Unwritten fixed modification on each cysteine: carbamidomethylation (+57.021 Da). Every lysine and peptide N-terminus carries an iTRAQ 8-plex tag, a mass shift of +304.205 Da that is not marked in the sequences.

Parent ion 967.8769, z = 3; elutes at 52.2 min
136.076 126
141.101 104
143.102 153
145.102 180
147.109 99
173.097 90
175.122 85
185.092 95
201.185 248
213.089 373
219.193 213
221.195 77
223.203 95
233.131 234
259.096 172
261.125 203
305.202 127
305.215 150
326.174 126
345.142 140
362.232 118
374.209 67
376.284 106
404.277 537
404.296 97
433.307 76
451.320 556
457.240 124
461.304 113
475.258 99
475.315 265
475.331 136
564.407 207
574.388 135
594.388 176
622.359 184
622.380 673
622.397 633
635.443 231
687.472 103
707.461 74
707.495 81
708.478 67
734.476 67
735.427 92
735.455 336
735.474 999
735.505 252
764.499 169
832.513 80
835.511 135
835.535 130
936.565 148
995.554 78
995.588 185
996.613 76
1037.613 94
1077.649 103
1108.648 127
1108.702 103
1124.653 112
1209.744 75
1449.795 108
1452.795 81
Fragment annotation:
451.32 → y1
564.41 → y2
635.44 → y3
835.51 → y5
936.57 → y6
1037.61 → y7
1124.65 → y8
1449.80 → y11
404.28 → b1
475.32 → b2
622.38 → b3
735.47 → b4
832.51 → b5
995.59 → b6
1452.80 → b11
433.31 → y1-H2O
376.28 → a1
594.39 → a3
185.09 → internal DP-CO
213.09 → internal DP
261.13 → internal PY
345.14 → internal TAGD
374.21 → internal IPY
136.08 → imm Y
305.22 → tag ion
Sequence: VAFIPYITAGDPDLSTTAEALK
Confidence: secure
Elemental formula: C119[13C]14H213N29[15N]2O40
Calculated monoisotopic mass: 2900.5996 Da
Share of listed intensity explained: 52%
Cleavages seen: 14 of 21
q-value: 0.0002
Stretches of unproven order: I7-D11, P12-L14, A18-E19

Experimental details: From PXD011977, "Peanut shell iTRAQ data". Organism(s): Arachis hypogaea. Protein digestion was performed with trypsin. The peptides were measured on TripleTOF 5600.